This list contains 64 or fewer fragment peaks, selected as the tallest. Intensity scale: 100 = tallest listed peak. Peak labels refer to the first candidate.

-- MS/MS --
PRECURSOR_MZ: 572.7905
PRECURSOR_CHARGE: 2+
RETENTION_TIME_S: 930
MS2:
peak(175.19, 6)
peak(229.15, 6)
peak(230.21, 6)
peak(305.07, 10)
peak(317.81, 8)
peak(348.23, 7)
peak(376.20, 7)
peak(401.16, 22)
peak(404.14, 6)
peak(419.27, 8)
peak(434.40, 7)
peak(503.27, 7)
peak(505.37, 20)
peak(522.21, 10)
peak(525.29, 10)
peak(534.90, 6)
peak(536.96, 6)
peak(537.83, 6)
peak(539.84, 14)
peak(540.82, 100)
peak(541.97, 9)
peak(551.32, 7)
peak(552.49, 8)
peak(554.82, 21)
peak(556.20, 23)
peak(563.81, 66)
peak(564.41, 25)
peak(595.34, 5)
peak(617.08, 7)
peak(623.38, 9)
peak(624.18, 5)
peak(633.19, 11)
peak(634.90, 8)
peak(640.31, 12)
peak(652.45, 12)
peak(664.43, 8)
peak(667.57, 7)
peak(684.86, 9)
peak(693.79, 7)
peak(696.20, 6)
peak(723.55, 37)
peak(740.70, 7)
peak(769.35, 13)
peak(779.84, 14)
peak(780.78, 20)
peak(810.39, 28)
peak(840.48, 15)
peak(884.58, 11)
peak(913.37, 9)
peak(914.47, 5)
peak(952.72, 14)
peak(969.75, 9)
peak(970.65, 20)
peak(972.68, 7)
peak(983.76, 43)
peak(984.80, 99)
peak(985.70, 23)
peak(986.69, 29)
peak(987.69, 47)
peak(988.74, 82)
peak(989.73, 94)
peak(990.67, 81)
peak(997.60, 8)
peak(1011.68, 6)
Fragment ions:
- 175.19: y1 +R
- 640.31: y5
- 769.35: y6 +E
- 376.20: b1 +(+304.21)-A
- 505.37: b2 +E
- 652.45: b3 +F
- 723.55: b4 +A
- 810.39: b5 +S
- 970.65: b6 +C(+57.02)
- 404.14: y3-H2O
- 623.38: y5-NH3
- 348.23: a1
- 563.81: precursor-H2O^2
Shortlist: {"(+304.21)-AEFASC(+57.02)R": 0.98}
Modifications: a TMTpro tag on the N-terminus and carbamidomethylation on C6
Precursor error: -0.3 ppm
Share of listed intensity explained: 19%
Protein's organism: Homo sapiens
Residues whose order the peaks leave open: none

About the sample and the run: Taxonomy: Homo sapiens. The sample: strain: HEK293T; material: cell lysate, soluble fraction after heating; treatment: thermal gradient 42-62 °C (PISA). Digestion of the proteins employed trypsin. Tandem mass spectra were obtained on Orbitrap Eclipse by means of CID fragmentation. MS2 resolution: low (0.5 m/z tolerance).